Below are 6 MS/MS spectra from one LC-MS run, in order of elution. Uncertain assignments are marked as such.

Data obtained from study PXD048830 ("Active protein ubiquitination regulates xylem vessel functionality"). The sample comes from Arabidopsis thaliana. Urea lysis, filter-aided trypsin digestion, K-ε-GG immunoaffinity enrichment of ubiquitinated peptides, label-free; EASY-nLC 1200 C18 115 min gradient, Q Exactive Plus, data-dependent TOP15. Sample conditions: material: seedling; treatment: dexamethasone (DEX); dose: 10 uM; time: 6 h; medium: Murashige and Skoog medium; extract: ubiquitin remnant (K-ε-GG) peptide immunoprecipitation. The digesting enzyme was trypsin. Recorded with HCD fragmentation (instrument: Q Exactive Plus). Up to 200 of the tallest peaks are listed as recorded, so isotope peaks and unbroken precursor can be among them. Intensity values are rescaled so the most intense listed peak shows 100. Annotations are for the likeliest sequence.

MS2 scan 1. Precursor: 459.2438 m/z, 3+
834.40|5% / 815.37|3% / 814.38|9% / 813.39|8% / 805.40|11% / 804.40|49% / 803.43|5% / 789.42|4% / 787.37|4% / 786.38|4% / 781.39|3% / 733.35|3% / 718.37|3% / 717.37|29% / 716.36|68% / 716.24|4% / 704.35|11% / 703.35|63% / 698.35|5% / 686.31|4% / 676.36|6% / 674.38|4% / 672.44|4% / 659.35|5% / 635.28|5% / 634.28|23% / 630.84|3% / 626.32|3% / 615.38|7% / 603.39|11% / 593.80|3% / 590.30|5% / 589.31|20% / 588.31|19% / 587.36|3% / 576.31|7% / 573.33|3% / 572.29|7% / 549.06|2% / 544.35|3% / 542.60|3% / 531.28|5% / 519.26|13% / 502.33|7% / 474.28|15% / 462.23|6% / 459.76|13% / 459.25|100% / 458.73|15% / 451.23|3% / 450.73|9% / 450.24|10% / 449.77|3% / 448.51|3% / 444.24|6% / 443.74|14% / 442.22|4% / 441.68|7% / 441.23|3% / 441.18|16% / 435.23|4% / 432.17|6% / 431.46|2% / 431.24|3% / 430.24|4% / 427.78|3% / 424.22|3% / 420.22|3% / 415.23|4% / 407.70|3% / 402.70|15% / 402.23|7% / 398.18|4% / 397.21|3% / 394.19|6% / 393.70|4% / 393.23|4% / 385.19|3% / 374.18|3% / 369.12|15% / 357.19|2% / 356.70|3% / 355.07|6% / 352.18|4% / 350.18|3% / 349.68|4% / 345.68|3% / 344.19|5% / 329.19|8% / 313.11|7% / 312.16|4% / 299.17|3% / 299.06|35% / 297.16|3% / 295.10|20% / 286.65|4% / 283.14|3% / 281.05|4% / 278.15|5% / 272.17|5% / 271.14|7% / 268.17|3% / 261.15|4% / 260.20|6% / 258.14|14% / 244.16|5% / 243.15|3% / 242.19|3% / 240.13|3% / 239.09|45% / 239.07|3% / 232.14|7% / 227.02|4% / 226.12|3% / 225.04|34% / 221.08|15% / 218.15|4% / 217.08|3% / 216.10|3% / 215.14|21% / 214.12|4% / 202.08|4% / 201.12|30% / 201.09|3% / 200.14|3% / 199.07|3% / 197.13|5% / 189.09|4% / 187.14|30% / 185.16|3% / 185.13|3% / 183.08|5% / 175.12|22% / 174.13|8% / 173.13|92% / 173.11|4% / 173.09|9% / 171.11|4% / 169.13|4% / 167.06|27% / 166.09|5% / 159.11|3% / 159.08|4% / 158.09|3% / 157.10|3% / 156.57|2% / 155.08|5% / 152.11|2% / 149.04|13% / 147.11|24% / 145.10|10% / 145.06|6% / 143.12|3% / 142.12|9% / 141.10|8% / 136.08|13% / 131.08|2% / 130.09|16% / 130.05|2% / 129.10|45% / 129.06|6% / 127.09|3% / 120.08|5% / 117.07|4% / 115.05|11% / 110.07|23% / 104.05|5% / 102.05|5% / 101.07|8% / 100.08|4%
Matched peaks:
mz,ion
101.07,imm Q
158.09,y1-NH3
175.12,y1
232.14,y2
352.18,y5 2+
393.70,y6-H2O 2+
394.19,y6-NH3 2+
402.70,y6 2+
450.24,y7-H2O 2+
450.73,y7-NH3 2+
451.23,y7-NH3 2+ isotope
474.28,y3
589.31,y4
686.31,y5-NH3
703.35,y5
704.35,y5 isotope
786.38,y6-H2O
787.37,y6-NH3
804.40,y6
805.40,y6 isotope
Top candidate: NQITITNDK(gg)GR picked at isotope +2 (very high)
Bond coverage: 6 of 10 | Residues whose order the peaks leave open: N1-I5

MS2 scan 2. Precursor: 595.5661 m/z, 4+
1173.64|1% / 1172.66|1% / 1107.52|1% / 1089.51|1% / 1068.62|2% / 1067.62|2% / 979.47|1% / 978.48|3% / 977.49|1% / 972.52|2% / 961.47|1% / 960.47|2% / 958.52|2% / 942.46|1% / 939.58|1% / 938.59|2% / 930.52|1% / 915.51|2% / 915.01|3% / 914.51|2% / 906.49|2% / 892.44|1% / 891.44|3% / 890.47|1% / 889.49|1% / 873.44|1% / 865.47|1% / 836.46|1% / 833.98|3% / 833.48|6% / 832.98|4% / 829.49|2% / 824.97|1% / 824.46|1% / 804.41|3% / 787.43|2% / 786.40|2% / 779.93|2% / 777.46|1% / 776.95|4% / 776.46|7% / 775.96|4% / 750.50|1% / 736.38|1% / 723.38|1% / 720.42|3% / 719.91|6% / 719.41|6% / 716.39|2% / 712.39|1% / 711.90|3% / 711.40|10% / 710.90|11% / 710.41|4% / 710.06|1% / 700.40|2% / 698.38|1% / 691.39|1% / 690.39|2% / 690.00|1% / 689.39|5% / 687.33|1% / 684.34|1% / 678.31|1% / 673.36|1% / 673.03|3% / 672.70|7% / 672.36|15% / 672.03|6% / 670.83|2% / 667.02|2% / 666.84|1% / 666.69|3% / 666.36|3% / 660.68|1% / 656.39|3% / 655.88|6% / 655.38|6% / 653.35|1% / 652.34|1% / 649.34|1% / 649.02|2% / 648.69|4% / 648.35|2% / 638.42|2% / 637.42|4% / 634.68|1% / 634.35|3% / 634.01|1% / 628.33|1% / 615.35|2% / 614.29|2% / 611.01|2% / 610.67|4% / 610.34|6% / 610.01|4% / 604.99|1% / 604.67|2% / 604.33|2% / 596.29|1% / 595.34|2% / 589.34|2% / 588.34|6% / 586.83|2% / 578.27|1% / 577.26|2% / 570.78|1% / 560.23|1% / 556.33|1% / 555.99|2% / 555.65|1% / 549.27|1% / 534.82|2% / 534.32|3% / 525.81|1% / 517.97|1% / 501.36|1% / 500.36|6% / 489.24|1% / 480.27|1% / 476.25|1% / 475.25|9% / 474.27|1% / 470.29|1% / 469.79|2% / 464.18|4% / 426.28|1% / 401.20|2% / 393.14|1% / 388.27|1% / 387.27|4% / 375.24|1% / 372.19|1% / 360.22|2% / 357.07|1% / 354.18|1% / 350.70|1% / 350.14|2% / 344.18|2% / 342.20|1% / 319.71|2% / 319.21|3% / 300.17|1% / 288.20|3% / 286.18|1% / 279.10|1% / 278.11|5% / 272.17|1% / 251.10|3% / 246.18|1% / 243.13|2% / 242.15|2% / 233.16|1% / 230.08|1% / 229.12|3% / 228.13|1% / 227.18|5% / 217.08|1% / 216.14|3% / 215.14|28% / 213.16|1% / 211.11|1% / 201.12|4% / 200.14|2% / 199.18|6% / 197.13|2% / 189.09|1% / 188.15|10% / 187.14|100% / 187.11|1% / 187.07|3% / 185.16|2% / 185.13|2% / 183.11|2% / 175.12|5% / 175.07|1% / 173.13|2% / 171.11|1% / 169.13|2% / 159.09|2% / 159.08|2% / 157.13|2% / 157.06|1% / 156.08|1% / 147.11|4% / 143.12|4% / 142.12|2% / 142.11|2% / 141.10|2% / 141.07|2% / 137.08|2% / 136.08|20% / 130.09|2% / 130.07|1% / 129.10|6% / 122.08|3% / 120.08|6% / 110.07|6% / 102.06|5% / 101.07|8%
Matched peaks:
mz,ion
101.07,imm Q
102.06,imm E
129.10,y1-H2O
130.09,y1-NH3
141.07,int. TG-H2O
147.11,y1
157.06,int. SS-H2O
159.08,int. TG
175.07,int. SS
187.14,a2
188.15,a2 isotope
189.09,int. DT-CO
197.13,b2-H2O
200.14,int. VQ-CO
201.12,int. EV-CO
211.11,int. EV-H2O
215.14,b2
216.14,b2 isotope
217.08,int. DT
228.13,int. VQ
229.12,int. EV
230.08,int. DN
246.18,y2
272.17,int. GK(gg)-CO
300.17,int. GK(gg)
342.20,int. LEV
344.18,int. TLE
360.22,y3
475.25,y4
476.25,y4 isotope
586.83,b10 2+
588.34,y5
589.34,y5 isotope
615.35,b5
672.36,y6-NH3
673.36,y6-NH3 isotope
689.39,y6
690.39,y6 isotope
691.39,y6 2nd isotope
698.38,b6-H2O
700.40,b12 2+
716.39,b6
786.40,y7-H2O
787.43,b14 2+
804.41,y7
829.49,b7
873.44,y8-H2O
891.44,y8
892.44,y8 isotope
930.52,b8
960.47,y9-H2O
961.47,y9-H2O isotope
978.48,y9
979.47,y9 isotope
1089.51,y10-NH3
1172.66,b10
Top candidate: TLTGK(gg)TITLEVQSSDTIDNVK picked at isotope +2 (high)
Bond coverage: 15 of 20 | Organism: Arabidopsis thaliana | Residues whose order the peaks leave open: T1-L2, T3-K5, L9-E10, V11-Q12

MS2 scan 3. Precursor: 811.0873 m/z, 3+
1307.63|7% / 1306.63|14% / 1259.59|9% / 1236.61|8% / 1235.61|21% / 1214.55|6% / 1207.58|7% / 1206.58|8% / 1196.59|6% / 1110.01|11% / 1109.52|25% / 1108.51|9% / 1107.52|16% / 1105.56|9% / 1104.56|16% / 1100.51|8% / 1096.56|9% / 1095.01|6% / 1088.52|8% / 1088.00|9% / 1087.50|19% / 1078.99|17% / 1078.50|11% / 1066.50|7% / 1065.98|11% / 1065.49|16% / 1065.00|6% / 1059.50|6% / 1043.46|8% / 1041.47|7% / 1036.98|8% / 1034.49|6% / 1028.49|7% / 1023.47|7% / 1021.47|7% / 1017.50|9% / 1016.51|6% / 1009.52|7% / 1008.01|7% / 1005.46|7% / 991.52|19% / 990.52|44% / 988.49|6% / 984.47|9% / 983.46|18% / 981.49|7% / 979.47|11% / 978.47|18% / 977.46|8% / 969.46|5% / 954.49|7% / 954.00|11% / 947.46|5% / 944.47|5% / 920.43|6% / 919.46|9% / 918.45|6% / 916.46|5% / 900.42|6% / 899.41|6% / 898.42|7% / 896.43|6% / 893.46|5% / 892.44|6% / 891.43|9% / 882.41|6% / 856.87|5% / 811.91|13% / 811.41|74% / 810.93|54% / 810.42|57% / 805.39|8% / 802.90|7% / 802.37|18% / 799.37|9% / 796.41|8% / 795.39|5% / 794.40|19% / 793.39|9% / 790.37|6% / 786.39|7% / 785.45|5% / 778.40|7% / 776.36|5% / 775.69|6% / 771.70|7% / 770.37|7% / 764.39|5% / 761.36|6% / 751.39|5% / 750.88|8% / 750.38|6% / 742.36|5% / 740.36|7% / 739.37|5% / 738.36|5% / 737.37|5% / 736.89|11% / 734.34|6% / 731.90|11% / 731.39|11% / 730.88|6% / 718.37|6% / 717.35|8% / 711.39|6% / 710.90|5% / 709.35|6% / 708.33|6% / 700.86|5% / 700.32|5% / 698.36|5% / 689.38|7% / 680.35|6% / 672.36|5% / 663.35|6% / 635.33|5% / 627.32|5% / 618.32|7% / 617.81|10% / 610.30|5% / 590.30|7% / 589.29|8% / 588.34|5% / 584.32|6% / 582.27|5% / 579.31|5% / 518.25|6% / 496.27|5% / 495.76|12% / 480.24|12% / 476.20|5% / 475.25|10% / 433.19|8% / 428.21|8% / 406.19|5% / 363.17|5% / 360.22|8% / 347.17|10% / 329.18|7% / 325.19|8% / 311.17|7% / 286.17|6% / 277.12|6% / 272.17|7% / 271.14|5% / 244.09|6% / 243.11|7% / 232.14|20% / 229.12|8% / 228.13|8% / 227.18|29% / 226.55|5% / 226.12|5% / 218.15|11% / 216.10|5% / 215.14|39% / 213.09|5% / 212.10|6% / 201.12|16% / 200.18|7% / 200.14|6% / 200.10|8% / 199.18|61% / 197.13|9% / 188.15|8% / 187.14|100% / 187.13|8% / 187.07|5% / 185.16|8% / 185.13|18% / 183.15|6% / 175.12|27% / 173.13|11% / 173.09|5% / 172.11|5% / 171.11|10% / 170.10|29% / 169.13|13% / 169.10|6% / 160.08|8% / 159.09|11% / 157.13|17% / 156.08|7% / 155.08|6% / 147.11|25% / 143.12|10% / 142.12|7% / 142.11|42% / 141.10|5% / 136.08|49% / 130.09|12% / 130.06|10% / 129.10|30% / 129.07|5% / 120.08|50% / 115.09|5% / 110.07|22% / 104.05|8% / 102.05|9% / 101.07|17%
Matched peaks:
mz,ion
101.07,imm Q
104.05,imm M
120.08,imm F
129.10,y1-H2O
130.09,y1-NH3
147.11,y1
199.18,a2
200.14,y2-H2O
200.18,a2 isotope
201.12,y2-NH3
218.15,y2
227.18,b2
244.09,int. GDA
311.17,int. NPV
480.24,y4
495.76,y9 2+
579.31,y5
584.32,int. K(gg)NQV
680.35,y6
794.40,y7
990.52,y9
991.52,y9 isotope
1008.01,y18-NH3 2+
1016.51,y18 2+
1104.56,y10
1105.56,y10 isotope
1235.61,y11
1236.61,y11 isotope
1306.63,y12
1307.63,y12 isotope
Top candidate: LIGDAAK(gg)NQVAMNPVNTVFDAK picked at isotope +1 (moderate); else LIGDAAK(gg)N(deam)QVAMNPVNTVFDAK (very low)

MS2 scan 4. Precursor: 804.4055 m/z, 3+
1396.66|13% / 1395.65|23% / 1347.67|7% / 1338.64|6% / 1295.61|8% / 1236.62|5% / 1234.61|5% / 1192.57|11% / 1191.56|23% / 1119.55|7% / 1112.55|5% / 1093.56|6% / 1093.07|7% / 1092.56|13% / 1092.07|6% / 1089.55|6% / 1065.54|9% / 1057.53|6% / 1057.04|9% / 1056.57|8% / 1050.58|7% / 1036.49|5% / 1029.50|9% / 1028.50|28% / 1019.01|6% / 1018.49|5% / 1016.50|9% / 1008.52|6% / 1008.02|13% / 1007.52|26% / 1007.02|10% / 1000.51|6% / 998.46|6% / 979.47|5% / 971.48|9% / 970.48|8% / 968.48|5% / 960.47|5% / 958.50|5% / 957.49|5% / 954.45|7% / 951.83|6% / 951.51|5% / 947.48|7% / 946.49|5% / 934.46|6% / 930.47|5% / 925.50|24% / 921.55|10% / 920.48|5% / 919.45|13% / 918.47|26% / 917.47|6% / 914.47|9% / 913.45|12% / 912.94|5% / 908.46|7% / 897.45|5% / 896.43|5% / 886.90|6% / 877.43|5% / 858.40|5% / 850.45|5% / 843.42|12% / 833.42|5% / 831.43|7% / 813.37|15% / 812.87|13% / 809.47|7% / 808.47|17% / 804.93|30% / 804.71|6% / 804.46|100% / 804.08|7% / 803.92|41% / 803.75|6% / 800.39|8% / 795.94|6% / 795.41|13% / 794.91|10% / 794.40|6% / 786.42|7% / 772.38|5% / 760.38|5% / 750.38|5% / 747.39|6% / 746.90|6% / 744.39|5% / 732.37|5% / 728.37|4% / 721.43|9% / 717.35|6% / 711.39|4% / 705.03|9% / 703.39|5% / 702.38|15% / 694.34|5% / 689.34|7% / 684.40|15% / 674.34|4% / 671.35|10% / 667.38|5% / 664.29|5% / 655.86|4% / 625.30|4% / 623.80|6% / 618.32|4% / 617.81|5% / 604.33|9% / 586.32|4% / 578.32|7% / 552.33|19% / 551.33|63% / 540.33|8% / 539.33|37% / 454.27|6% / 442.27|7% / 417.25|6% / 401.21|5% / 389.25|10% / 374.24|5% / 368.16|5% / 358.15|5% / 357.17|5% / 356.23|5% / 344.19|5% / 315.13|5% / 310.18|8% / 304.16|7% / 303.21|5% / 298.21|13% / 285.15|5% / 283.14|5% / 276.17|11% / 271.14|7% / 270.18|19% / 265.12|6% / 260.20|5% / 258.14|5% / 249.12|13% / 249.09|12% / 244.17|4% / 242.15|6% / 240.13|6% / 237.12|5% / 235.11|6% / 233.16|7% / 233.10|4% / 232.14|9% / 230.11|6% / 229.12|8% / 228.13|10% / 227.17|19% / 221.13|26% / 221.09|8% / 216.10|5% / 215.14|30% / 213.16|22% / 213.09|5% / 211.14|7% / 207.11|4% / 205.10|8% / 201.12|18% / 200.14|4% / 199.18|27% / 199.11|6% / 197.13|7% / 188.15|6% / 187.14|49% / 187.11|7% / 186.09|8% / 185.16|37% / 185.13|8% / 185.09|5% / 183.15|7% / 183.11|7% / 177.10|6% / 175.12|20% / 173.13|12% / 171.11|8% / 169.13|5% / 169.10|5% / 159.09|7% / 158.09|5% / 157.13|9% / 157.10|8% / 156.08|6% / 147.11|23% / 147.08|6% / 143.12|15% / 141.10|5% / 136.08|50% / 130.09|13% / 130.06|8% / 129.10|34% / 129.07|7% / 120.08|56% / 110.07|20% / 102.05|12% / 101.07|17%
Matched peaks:
mz,ion
102.05,imm E
120.08,imm F
136.08,imm Y
158.09,y1-NH3
175.12,y1
185.09,b2-CH4SO
221.09,a2
232.14,y2
249.09,b2
442.27,y4
539.33,y5
540.33,y5 isotope
689.34,y12-NH3 2+
702.38,y6
703.39,y6 isotope
747.39,y13 2+
831.43,y7
918.47,y8
998.46,b8-H2O
1016.50,b8
1065.54,y9
1295.61,y11
Top candidate: M(ox)TPTK(gg)PMVVETFSEYPPLGR picked at isotope +1 (moderate); else MTPTK(gg)PM(ox)VVETFSEYPPLGR picked at isotope +1 (very low)

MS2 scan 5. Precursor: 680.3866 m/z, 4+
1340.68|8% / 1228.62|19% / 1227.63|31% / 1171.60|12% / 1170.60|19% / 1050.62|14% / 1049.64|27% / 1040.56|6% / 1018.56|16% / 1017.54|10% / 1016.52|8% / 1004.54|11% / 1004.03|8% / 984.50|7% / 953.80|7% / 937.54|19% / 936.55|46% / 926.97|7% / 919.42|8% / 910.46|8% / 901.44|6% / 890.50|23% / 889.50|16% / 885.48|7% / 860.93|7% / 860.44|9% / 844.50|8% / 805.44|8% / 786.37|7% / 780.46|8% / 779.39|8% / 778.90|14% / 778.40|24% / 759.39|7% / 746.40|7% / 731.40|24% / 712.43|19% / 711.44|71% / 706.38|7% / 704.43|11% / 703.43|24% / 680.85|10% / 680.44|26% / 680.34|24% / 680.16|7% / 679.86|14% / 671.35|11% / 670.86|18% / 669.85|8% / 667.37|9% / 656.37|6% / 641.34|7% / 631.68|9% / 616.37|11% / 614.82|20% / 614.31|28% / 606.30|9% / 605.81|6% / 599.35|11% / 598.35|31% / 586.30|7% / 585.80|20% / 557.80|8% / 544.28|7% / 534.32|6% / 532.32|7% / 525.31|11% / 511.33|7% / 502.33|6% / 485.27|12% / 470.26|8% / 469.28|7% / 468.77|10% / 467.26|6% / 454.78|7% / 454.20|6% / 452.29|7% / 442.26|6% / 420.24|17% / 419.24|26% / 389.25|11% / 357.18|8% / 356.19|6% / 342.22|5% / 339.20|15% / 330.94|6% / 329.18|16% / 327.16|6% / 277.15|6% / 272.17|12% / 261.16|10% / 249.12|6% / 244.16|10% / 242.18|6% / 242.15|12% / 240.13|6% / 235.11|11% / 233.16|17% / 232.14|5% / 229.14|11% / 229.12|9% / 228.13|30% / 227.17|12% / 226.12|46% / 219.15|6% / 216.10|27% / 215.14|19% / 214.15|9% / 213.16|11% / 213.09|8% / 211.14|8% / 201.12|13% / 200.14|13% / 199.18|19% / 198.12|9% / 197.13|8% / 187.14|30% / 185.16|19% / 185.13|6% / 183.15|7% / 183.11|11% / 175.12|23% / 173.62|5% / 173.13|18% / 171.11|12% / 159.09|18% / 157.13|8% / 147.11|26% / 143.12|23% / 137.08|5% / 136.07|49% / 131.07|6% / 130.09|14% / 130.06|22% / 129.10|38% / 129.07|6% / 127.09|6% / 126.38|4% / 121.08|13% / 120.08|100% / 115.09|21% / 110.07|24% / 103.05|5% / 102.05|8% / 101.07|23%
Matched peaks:
mz,ion
101.07,imm Q
129.10,y1-H2O
130.09,y1-NH3
147.11,y1
242.18,b2
329.18,int. ISQ
339.20,int. LPQ
389.25,y2
442.26,int. QIIS
452.29,int. ILPQ
467.26,b4-H2O
468.77,b8 2+
469.28,b8 2+ isotope
470.26,int. NLK(gg)
485.27,b4
502.33,y3
525.31,b9 2+
585.80,y9 2+
586.30,y9 2+ isotope
598.35,b5
599.35,b5 isotope
605.81,y10-NH3 2+
606.30,y10-NH3 2+ isotope
614.31,y10 2+
614.82,y10 2+ isotope
616.37,y4
667.37,int. PQIISQ
670.86,y11 2+
671.35,y11 2+ isotope
711.44,b6
731.40,y5
778.40,y13 2+
778.90,y13 2+ isotope
844.50,y6
936.55,b8
937.54,b8 isotope
1004.03,y17 2+
1049.64,b9
1170.60,y9
1171.60,y9 isotope
1227.63,y10
1340.68,y11
Top candidate: KLQDILPQIISQLGPDNLDNLK(gg)K picked at isotope +1 (very high)
Bond coverage: 16 of 22 | Organism: Arabidopsis thaliana | Residues whose order the peaks leave open: K1-L2, Q3-D4, P7-Q8, S11-Q12, P15-N17

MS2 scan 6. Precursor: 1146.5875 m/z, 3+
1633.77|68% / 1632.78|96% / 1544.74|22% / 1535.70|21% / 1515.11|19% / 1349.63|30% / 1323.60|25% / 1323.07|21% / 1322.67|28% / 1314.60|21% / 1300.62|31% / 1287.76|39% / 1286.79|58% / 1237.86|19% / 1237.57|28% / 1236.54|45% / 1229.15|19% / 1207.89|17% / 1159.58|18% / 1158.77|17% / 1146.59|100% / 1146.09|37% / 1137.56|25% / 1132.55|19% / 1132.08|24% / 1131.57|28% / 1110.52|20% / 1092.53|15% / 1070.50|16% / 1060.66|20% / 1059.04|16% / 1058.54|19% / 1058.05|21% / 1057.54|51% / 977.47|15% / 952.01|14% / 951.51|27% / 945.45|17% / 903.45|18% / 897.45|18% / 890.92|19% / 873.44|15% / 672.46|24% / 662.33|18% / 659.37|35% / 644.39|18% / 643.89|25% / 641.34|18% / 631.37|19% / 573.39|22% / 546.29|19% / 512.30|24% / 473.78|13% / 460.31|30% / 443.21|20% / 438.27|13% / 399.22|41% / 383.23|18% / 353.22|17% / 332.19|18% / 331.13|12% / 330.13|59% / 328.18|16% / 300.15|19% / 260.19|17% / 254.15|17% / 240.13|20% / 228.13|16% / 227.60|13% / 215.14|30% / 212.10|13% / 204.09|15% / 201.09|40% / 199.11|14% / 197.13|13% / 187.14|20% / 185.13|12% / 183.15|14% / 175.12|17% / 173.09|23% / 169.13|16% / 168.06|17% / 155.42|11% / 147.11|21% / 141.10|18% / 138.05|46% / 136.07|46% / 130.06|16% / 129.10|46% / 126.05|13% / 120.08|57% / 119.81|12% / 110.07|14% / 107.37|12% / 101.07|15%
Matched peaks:
mz,ion
101.07,imm Q
120.08,imm F
129.10,y1-H2O
147.11,y1
173.09,a2
187.14,y3 2+
201.09,b2
260.19,y2
330.13,b3
332.19,int. IFA
443.21,b4
460.31,y4
573.39,y5
643.89,y11 2+
644.39,y11 2+ isotope
672.46,y6
903.45,b7
951.51,y17 2+
952.01,y17 2+ isotope
1057.54,y19 2+
1058.05,y19 2+ isotope
1058.54,y19 2+ 2nd isotope
1059.04,y19 2+ 3rd isotope
1060.66,y9
Top candidate: AEEIFAK(gg)NGTFPDPTSTDNPEFQIVLSIIK picked at isotope +2 (low); else AEEIFAK(gg)N(deam)GTFPDPTSTDNPEFQIVLSIIK picked at isotope +1 (low)
Organism: Arabidopsis thaliana